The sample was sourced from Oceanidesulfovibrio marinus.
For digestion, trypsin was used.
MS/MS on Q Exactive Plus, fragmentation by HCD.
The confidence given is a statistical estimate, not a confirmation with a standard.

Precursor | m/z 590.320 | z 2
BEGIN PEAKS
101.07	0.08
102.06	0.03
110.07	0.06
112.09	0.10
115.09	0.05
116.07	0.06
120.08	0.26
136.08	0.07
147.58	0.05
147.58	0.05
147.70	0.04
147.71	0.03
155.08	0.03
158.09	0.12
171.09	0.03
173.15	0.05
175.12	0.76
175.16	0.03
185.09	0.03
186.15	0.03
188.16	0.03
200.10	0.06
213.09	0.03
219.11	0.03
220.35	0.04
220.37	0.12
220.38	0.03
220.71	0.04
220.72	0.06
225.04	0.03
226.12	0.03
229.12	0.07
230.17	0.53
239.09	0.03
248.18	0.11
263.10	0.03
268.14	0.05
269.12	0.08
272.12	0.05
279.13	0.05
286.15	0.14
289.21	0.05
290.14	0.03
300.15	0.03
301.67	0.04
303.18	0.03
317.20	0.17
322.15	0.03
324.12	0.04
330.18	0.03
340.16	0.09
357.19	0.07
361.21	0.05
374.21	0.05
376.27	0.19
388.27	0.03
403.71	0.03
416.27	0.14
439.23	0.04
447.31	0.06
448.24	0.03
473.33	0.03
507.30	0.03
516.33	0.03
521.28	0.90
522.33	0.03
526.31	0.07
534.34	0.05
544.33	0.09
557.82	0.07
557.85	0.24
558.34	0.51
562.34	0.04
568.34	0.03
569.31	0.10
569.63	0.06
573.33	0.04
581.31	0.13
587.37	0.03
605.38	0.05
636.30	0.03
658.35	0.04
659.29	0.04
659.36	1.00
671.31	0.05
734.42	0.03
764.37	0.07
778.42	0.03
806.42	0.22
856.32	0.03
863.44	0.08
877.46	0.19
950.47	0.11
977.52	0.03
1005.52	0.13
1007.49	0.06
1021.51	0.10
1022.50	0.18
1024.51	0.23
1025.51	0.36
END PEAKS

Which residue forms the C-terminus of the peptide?
The residue is arginine (R).

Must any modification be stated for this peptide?
Yes (a TMT 6/10/11-plex tag on the N-terminus).

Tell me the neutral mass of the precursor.
(m/z − 1.00728) × 2 = 1178.625 Da.

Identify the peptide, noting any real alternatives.
(+229.16)-SVQDFAQR
Est. probability: 0.99

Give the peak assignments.
101.07 imm(Q); 112.09 imm(R-NH3); 120.08 imm(F); 158.09 y1-NH3; 175.12 y1; 200.10 int AQ; 219.11 int FA; 230.17 whole tag; 263.10 int DF; 286.15 y2-NH3; 289.21 a1; 303.18 y2; 317.20 b1; 357.19 y3-NH3; 374.21 y3; 388.27 a2; 416.27 b2; 516.33 a3; 521.28 y4; 526.31 b3-H2O; 544.33 b3; 581.31 precursor-H2O^2; 636.30 y5; 659.36 b4; 764.37 y6; 778.42 a5; 806.42 b5; 863.44 y7; 877.46 b6; 977.52 a7; 1005.52 b7